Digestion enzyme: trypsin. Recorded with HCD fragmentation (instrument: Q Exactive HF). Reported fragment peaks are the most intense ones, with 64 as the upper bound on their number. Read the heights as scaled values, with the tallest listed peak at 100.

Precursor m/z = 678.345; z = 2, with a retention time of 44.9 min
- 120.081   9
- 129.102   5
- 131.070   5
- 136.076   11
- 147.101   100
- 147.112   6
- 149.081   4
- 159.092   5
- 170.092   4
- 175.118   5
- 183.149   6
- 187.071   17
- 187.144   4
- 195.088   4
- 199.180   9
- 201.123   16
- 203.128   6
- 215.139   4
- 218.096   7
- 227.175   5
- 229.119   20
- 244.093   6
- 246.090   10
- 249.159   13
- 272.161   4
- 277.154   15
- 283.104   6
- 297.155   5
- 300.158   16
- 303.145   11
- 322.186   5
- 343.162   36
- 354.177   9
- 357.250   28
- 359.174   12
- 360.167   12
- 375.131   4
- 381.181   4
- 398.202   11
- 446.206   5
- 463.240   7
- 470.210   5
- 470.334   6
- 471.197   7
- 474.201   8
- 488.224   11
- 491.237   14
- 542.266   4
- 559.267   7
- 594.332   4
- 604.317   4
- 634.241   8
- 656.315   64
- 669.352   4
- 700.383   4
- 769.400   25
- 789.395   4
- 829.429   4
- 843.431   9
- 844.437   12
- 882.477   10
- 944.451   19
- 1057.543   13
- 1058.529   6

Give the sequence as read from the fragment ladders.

Given a precursor m/z of 678.345 and a charge of 2+, the neutral mass equals 1354.675 Da.

y series | from C-terminus | start H2O + H+ (19.018):
y2 303.145: +284.127 = a gap that may be F + H (this step gives no order)
y3 360.167: +57.022 = G
y4 488.224: +128.057 = Q
y5 559.267: +71.043 = A
y6 656.315: +97.048 = P
y7 769.400: +113.085 = L/I
y8 882.477: +113.077 = L/I
From the final y ion to the full peptide (MH+): 473.21 = a stretch that the mass alone does not identify

b ions, from the N-terminus, starting at a proton (1.007):
b2 229.119: +228.112 = a gap that may be D + L/I, or E + V, or M + P (this step gives no order)
b3 343.162: +114.043 = N
b4 474.201: +131.039 = M

These steps get as far as [gap 228.112]NMLLPAQG[gap 284.127], leaving the gaps open. Read L as L or I.

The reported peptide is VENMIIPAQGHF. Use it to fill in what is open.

228.112 = VE (calculated 228.111)
284.127 = HF (calculated 284.127)
The peptide's calculated mass is 1354.670 Da.

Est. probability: 0.99
What each peak is: imm. F 120.081, a(2) 201.123, b(2) 229.119, PAQ internal 297.155, y(2) 303.145, b(3) 343.162, PAQG internal 354.177, NMI internal 359.174, y(3) 360.167, ENM internal 375.131, a(4) 446.206, y(4)-NH3 471.197, b(4) 474.201, y(4) 488.224, PAQGH internal 491.237, y(5) 559.267, y(6) 656.315, y(7) 769.400, y(8) 882.477